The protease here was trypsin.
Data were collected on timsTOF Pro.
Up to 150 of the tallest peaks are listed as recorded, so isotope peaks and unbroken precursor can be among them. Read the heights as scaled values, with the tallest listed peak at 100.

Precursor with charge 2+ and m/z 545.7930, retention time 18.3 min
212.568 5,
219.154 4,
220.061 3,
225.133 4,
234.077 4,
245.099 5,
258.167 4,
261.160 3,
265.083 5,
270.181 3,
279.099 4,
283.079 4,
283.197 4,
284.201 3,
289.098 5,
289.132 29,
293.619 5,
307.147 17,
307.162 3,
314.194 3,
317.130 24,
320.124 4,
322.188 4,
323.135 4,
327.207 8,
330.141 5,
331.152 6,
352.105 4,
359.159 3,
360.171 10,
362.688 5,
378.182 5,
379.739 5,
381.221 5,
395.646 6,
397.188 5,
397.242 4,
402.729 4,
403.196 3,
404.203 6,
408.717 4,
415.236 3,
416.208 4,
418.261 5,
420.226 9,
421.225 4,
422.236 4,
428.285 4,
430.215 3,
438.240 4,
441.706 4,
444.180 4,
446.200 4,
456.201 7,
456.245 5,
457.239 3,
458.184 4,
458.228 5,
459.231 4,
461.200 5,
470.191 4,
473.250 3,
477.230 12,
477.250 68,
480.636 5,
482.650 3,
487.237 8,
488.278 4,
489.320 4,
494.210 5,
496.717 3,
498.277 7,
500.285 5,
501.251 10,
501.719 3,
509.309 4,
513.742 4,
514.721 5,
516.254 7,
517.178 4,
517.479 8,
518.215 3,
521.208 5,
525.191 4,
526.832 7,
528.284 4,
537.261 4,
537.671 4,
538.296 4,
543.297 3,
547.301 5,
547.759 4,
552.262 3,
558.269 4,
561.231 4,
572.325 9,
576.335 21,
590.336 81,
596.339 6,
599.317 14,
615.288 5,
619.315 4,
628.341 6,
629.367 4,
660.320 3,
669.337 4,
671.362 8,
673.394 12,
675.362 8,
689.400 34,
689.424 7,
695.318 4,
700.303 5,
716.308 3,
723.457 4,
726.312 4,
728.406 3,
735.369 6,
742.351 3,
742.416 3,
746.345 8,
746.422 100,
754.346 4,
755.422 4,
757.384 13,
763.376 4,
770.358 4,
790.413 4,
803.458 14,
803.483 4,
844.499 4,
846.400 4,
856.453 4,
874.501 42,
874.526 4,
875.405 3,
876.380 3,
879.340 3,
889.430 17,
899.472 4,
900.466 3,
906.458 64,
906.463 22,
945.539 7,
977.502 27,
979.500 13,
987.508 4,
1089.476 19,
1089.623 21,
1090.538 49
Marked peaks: 746.422 -> y7, 590.336 -> y5, 477.250 -> y4, 906.458 -> y8, 689.400 -> y6, 289.132 -> y2-H2O, 977.502 -> y9, 317.130 -> internal C[+57.0215]GV, 889.430 -> y8-NH3, 307.147 -> y2, 501.251 -> b5, 420.226 -> y3, 327.207 -> internal GVIG, 671.362 -> b7, 289.098 -> internal AC[+57.0215]G, 421.225 -> y3 iso1, 403.196 -> y3-NH3, 430.215 -> internal C[+57.0215]GVI, 270.181 -> internal GVI
Match: LAC[+57.0215]GVIGLC[+57.0215]K
Estimated confidence: 0.99
Not ruled out: none
PTMs: carbamidomethylation on C3 and carbamidomethylation on C9 | Chemical formula: C46H83N13O13S2 | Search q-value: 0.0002 | Observed mass: 1089.571 Da